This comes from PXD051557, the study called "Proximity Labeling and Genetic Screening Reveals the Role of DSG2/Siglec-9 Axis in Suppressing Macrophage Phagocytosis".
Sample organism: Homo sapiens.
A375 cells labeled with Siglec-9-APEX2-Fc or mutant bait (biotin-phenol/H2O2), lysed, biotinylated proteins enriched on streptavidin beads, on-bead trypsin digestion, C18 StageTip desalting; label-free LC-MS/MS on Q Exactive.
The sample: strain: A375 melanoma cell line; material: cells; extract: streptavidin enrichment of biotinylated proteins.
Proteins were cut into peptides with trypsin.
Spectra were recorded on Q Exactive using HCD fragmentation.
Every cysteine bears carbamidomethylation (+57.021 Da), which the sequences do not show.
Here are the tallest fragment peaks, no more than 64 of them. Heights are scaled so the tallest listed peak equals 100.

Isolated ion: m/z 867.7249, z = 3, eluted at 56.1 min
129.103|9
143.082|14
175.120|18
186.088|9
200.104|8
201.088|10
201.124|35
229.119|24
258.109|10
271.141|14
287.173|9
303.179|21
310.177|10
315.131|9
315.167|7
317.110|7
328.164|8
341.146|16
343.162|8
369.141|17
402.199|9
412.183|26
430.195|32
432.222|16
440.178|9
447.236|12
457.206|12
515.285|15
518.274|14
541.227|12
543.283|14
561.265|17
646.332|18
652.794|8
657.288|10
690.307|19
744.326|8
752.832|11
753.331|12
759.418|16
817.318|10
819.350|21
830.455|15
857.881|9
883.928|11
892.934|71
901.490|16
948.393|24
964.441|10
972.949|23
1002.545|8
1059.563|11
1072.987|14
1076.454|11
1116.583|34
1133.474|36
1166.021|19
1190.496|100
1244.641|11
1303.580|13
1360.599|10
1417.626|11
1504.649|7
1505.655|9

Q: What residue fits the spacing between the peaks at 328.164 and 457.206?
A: The residue mass of glutamate (E) is 129.043, which matches the gap of 129.042.

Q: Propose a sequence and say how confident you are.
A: AAQGEAECPGGEAEQGGTAAIQAHYK, probability 99%

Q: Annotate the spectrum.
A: {"y2": 310.177, "y3": 447.236, "y4": 518.274, "y5": 646.332, "y6": 759.418, "y7": 830.455, "y8": 901.490, "y9": 1002.545, "y10": 1059.563, "y11": 1116.583, "y12": 1244.641, "y18^2": 892.934, "y19^2": 972.949, "y21^2": 1072.987, "y23^2": 1166.021, "b2": 143.082, "b3": 271.141, "b4": 328.164, "b5": 457.206, "b7": 657.288, "b8": 817.318, "y1-18": 129.103, "y18-18^2": 883.928, "y19-17^2": 964.441, "b5-17": 440.178, "internal GEA": 258.109, "internal QGE": 315.131, "internal PGGE": 341.146, "internal PGGEA": 412.183, "internal PGGEAE": 541.227}

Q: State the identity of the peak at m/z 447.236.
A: At m/z 447.236 the ion is y3, which denotes the last 3 residues (HYK), charge 1+.